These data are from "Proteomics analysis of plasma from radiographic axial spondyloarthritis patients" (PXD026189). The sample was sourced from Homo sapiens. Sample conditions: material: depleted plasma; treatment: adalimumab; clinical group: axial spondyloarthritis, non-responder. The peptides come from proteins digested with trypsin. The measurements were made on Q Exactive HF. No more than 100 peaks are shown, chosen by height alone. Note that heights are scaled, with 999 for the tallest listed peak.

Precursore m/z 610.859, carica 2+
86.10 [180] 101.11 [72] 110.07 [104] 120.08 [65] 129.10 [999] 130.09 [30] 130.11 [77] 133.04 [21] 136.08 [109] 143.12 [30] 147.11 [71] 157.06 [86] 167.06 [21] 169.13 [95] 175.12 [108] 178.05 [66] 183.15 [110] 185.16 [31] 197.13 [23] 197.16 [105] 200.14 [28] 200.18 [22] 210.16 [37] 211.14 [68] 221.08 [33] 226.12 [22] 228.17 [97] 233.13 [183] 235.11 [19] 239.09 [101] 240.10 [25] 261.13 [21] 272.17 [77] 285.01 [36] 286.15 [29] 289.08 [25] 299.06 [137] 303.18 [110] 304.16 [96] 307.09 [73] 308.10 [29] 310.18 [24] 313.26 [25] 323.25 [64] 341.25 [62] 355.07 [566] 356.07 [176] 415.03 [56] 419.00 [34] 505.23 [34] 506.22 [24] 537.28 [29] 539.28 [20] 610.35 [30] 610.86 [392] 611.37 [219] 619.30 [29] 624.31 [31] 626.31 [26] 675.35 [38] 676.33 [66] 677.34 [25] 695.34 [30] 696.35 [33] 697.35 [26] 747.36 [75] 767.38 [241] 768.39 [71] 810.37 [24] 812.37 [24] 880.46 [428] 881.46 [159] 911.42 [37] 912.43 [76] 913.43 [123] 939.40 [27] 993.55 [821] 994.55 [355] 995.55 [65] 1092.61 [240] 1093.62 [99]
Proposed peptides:
* KVLLM(ox)GKSGSGK, probable
PTMs: oxidation on M5
Matched intensity: 48%
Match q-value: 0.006
Residues whose order the peaks leave open: M5-G11
Assignments: 86.10 imm(L/I); 101.11 a1; 129.10 y1-H2O; 130.09 y1-NH3; 130.11 y1-H2O isotope; 147.11 y1; 200.18 a2; 210.16 b2-H2O; 211.14 b2-NH3; 228.17 b2; 313.26 a3; 323.25 b3-H2O; 341.25 b3; 767.38 y8; 768.39 y8 isotope; 880.46 y9; 993.55 y10; 994.55 y10 isotope; 995.55 y10 2nd isotope; 1092.61 y11; 1093.62 y11 isotope